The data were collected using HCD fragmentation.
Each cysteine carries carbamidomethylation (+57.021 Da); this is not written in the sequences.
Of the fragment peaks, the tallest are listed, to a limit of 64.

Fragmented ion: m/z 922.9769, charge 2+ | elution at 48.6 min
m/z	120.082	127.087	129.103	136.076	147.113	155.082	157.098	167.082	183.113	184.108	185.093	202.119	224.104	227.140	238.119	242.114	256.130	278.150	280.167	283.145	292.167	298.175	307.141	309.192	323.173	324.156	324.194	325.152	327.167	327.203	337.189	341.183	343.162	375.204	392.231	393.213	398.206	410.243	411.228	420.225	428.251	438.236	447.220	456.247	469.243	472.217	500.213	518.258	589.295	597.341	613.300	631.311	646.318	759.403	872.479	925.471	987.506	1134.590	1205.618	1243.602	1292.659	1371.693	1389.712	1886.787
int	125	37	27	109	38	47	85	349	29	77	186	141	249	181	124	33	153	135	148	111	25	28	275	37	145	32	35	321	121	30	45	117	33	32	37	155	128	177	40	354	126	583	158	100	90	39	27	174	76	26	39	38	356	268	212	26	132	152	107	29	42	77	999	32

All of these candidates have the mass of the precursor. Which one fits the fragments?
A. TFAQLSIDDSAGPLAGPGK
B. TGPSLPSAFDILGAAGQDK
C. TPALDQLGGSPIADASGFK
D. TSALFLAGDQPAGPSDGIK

TGPSLPSAFDILGAAGQDK, listed as B.

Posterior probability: 99%
Explained peaks: 147.113: y1 | 447.220: y4 | 518.258: y5 | 589.295: y6 | 646.318: y7 | 759.403: y8 | 872.479: y9 | 987.506: y10 | 1134.590: y11 | 1205.618: y12 | 1292.659: y13 | 1389.712: y14 | 256.130: b3 | 343.162: b4 | 456.247: b5 | 129.103: y1-H2O | 1371.693: y14-H2O | 238.119: b3-H2O | 325.152: b4-H2O | 438.236: b5-H2O | 428.251: a5 | 127.087: int. GP-CO | 155.082: int. GP | 157.098: int. PS-CO | 167.082: int. PS-H2O | 185.093: int. PS | 224.104: int. GPS-H2O | 242.114: int. GPS | 280.167: int. PSL-H2O | 298.175: int. PSL | 631.311: int. PSAFDI | 120.082: imm F